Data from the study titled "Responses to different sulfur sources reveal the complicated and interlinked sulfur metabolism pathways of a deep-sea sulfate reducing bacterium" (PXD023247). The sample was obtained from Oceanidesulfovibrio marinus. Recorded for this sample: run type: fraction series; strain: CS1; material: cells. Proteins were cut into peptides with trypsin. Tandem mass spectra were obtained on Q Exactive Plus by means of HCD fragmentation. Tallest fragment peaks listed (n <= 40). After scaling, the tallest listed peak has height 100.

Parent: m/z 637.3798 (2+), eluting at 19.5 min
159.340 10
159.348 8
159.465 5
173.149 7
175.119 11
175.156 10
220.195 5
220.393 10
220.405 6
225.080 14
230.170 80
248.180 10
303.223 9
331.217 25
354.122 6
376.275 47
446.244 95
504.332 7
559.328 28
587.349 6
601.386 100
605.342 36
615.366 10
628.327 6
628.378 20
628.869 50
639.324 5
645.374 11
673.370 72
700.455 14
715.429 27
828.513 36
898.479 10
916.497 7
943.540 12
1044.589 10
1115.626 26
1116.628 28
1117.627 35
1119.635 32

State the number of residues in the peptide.
Its length is 7 residues.

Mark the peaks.
y3 at 601.386, b2 at 446.244, intact tag at 230.170, b4 at 673.370, parent-17^2+ at 628.869, y1 at 376.275, y5 at 828.513, b3 at 559.328, y4 at 715.429, b1 at 331.217, parent-18^2+ at 628.378, y6 at 943.540, a4 at 645.374, b6 at 898.479, a1 at 303.223, y2 at 504.332

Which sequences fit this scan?
[+229.1629]-TDLNPQK[+229.1629]
Probability: 0.99

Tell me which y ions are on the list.
y1, y2, y3, y4, y5 and y6.

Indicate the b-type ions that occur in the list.
b1, b2, b3, b4 and b6.